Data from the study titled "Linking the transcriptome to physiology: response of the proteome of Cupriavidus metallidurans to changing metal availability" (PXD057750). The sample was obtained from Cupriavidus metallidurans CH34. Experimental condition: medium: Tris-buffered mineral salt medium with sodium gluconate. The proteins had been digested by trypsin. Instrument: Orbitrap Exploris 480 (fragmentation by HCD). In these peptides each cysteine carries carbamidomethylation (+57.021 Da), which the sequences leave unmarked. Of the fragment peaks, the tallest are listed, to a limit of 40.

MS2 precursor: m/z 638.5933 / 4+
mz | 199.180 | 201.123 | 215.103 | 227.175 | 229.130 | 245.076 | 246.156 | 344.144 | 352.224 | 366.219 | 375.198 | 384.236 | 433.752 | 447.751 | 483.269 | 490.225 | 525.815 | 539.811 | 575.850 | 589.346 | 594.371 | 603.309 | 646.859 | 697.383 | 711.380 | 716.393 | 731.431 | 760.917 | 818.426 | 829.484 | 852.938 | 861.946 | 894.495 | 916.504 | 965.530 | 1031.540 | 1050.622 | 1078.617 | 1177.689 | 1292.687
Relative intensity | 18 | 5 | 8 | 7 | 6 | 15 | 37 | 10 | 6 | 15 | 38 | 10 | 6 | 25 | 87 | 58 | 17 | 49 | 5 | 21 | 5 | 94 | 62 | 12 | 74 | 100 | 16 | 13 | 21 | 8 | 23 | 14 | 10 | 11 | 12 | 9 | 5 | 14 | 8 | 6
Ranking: {"VQRPLHYAIVDEVDSILIDEAR": "99%"}
Modified residues: none
Calculated mass: 2550.3442 Da
Bonds covered: 17 of 21
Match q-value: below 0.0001
From protein: Protein translocase subunit SecA (secA, Q1LIN6)
Taxon: Cupriavidus metallidurans
Order not shown by the fragments: V1-R3, P4-L5, A21-R22
Marked peaks: y_6 716.39, y_5 603.31, b_8++ 483.27, b_12++ 711.38, b_11++ 646.86, y_4 490.23, b_9++ 539.81, y_3 375.20, y_2 246.16, b_7++ 447.75, b_15-H2O++ 852.94, b_14++ 818.43, b_10++ 589.35, internal-IL-CO 199.18, b_6 731.43, b_6++ 366.22, internal-DE 245.08, b_15++ 861.95, b_9 1078.62, b_13++ 760.92, b_8 965.53, y_8 916.50, internal-VDE 344.14, b_7 894.50, b_3 384.24, y_9 1031.54, y_7 829.48, b_10 1177.69, internal-VD 215.10, internal-IL 227.18, y_2-NH3 229.13, b_5 594.37, a_9 1050.62, internal-SI 201.12